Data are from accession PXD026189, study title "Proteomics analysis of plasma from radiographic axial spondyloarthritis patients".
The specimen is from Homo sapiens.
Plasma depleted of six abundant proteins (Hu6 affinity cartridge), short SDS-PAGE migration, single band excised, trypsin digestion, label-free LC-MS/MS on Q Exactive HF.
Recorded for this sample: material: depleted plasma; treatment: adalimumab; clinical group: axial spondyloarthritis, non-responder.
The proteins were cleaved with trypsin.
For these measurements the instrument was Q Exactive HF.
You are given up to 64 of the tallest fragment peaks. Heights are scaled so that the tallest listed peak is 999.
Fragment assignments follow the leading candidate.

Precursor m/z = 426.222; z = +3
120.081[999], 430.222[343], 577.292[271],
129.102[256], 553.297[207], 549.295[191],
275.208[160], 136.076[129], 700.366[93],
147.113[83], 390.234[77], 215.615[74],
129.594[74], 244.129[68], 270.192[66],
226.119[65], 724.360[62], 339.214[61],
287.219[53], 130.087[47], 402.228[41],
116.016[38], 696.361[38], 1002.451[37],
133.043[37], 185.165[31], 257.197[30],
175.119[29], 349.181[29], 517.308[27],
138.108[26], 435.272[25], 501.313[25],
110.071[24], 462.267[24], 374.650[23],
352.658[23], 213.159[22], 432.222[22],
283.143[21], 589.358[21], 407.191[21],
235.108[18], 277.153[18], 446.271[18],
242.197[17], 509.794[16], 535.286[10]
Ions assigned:
m/z 147.113: y1+
m/z 275.208: y2+
m/z 138.108: y2++
m/z 390.234: y3+
m/z 553.297: y4+
m/z 277.153: y4++
m/z 700.366: y5+
m/z 270.192: b2+
m/z 430.222: b3+
m/z 215.615: b3++
m/z 577.292: b4+
m/z 724.360: b5+
m/z 1002.451: b7+
m/z 129.102: y1-H2O+
m/z 130.087: y1-NH3+
m/z 257.197: y2-H2O+
m/z 129.594: y2-NH3++
m/z 535.286: y4-H2O+
m/z 242.197: a2+
m/z 402.228: a3+
m/z 549.295: a4+
m/z 696.361: a5+
m/z 244.129: int N[+0.9840]K
m/z 407.191: int YN[+0.9840]K
m/z 120.081: F immonium
m/z 133.043: C(cam) immonium
m/z 136.076: Y immonium
Top candidate: RLC[+57.0215]FFYN[+0.9840]KK
Certainty: 0.99
Modified residues: carbamidomethylation on C3 and deamidation on N7
Formula: C60H89N15O14S
Monoisotopic mass: 1275.6434 Da
Cleavages seen: 7 of 8
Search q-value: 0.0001
Organism: Homo sapiens
Observed mass: 1275.644 Da
Residues whose order the peaks leave open: R1-L2